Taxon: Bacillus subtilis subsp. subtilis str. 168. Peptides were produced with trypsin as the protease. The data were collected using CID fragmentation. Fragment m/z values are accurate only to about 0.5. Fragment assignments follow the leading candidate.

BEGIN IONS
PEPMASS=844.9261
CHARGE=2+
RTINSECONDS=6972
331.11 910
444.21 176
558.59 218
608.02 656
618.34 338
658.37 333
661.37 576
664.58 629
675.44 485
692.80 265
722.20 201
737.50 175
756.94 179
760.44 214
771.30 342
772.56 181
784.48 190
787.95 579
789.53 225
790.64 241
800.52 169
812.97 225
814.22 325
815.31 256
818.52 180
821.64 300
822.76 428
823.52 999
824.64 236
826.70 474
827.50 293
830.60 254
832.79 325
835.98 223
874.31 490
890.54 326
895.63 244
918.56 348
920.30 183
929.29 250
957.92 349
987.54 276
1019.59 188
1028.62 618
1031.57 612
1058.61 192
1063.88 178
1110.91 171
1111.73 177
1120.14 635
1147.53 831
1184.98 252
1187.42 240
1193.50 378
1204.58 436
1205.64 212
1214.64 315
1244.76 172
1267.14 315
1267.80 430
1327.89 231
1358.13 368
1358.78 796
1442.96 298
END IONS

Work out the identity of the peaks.
mz,ion
331.11,y3+ +PSK
444.21,y4+ +I
661.37,y6+ +GC[Carbamidomethyl]
760.44,y7+ +V
874.31,y8+ +N
987.54,y9+ +L
1147.53,y10+ +C[Carbamidomethyl]
737.50,y14++
787.95,y15++ +T
929.29,b9+
1028.62,b10+ +V
1358.78,b13+ +GC[Carbamidomethyl]I
835.98,parent-H2O++

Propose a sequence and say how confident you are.
[Carbamyl]-ATLGGVC[Carbamidomethyl]LNVGC[Carbamidomethyl]IPSK [90%]

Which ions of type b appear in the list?
b9, b10 and b13.

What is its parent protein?
Dihydrolipoyl dehydrogenase (pdhD, P21880), residues 41 to 56.

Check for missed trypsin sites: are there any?
There are none.